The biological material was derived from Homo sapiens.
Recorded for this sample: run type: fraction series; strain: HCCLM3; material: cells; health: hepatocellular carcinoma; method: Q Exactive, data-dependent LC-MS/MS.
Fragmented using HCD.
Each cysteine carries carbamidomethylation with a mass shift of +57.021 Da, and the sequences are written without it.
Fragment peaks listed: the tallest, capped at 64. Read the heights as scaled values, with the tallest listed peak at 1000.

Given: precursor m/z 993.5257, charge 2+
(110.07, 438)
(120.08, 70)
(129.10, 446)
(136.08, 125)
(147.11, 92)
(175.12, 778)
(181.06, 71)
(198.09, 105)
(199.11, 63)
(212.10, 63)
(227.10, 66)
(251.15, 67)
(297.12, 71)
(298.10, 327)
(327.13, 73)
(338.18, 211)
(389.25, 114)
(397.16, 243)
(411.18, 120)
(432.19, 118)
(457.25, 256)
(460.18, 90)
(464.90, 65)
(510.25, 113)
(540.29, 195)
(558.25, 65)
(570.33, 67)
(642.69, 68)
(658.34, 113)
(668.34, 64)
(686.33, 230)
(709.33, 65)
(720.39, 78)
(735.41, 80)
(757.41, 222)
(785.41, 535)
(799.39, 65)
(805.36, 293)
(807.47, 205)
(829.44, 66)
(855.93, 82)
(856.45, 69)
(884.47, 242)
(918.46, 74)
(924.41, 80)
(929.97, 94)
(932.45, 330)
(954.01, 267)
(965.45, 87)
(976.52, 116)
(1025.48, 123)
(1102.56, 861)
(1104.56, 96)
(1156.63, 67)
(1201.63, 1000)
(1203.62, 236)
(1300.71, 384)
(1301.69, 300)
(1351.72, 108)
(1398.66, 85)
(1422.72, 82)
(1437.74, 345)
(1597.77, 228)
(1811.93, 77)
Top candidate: KFICHVVGITYQHIDR (prob. 99%)
Modifications: only the fixed ones; Chemical formula: C90H140N26O23S; Intensity explained: 62%; Observed mass: 1985.037 Da; Residues whose order the peaks leave open: K1-F2, G8-I9, T10-Y11, H13-D15
Annotation:
(110.07, 438) "immonium H"
(120.08, 70) "immonium F"
(129.10, 446) "?"
(136.08, 125) "immonium Y"
(147.11, 92) "?"
(175.12, 778) "y1"
(181.06, 71) "?"
(198.09, 105) "?"
(199.11, 63) "?"
(212.10, 63) "?"
(227.10, 66) "?"
(251.15, 67) "internal HI"
(297.12, 71) "?"
(298.10, 327) "internal CH"
(327.13, 73) "?"
(338.18, 211) "?"
(389.25, 114) "b3"
(397.16, 243) "internal CHV"
(411.18, 120) "internal ICH"
(432.19, 118) "?"
(457.25, 256) "?"
(460.18, 90) "?"
(464.90, 65) "?"
(510.25, 113) "internal ICHV"
(540.29, 195) "y4"
(558.25, 65) "internal FICH"
(570.33, 67) "?"
(642.69, 68) "?"
(658.34, 113) "?"
(668.34, 64) "y5"
(686.33, 230) "b5"
(709.33, 65) "?"
(720.39, 78) "?"
(735.41, 80) "?"
(757.41, 222) "?"
(785.41, 535) "b6"
(799.39, 65) "y13++"
(805.36, 293) "?"
(807.47, 205) "?"
(829.44, 66) "?"
(855.93, 82) "y14++"
(856.45, 69) "?"
(884.47, 242) "b7"
(918.46, 74) "?"
(924.41, 80) "?"
(929.97, 94) "?"
(932.45, 330) "y7"
(954.01, 267) "?"
(965.45, 87) "?"
(976.52, 116) "?"
(1025.48, 123) "?"
(1102.56, 861) "y9"
(1104.56, 96) "?"
(1156.63, 67) "?"
(1201.63, 1000) "y10"
(1203.62, 236) "?"
(1300.71, 384) "y11"
(1301.69, 300) "b11-NH3"
(1351.72, 108) "?"
(1398.66, 85) "?"
(1422.72, 82) "?"
(1437.74, 345) "y12"
(1597.77, 228) "y13"
(1811.93, 77) "b15"